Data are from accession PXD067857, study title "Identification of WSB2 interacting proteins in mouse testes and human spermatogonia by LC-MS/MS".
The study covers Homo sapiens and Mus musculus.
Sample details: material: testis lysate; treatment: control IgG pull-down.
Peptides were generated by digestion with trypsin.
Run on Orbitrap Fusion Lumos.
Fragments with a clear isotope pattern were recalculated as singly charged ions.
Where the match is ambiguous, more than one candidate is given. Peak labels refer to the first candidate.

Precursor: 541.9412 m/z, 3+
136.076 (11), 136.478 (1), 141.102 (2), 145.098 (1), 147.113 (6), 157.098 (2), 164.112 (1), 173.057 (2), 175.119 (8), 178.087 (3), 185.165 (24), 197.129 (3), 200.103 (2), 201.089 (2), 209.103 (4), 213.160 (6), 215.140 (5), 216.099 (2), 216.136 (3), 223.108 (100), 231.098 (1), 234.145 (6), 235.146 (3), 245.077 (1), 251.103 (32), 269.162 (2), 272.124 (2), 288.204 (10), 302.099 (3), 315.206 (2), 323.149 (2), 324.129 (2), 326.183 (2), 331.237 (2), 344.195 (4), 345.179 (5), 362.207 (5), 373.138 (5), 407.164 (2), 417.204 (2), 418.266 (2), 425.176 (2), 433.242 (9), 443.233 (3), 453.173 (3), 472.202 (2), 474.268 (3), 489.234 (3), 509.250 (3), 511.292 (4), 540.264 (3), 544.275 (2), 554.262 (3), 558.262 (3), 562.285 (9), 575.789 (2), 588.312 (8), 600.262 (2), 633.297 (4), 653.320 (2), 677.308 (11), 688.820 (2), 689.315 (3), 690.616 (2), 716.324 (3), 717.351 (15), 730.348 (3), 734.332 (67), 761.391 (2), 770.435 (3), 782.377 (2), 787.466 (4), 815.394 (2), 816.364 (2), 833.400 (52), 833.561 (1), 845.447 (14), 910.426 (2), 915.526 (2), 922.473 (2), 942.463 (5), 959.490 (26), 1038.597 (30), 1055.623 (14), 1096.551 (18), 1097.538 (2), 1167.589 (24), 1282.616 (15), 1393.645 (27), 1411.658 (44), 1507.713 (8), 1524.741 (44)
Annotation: 175.119 y1, 288.204 y2, 474.268 y4, 588.312 y5, 717.351 y6, 845.447 y7, 959.490 y8, 1096.551 y9, 1167.589 y10, 1282.616 y11, 1411.658 y12, 1524.741 y13, 213.160 b2, 942.463 y8-NH3, 540.264 y9-NH3++, 633.297 y11-NH3++, 1393.645 y12-H2O, 1507.713 y13-NH3, 185.165 a2, 323.149 internal AHN, 324.129 internal DAH, 453.173 internal EDAH, 509.250 internal HNKE
Call: VLEDAHNKENGELR
ID confidence: near certain
Alternatives: none
Chemical formula: C67H110N22O25
Calculated mass: 1622.8012 Da
Matched intensity: 39%
Bond coverage: 12 of 13
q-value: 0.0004
Precursor neutral mass: 1622.802 Da
Residues the ladder does not order: G11-E12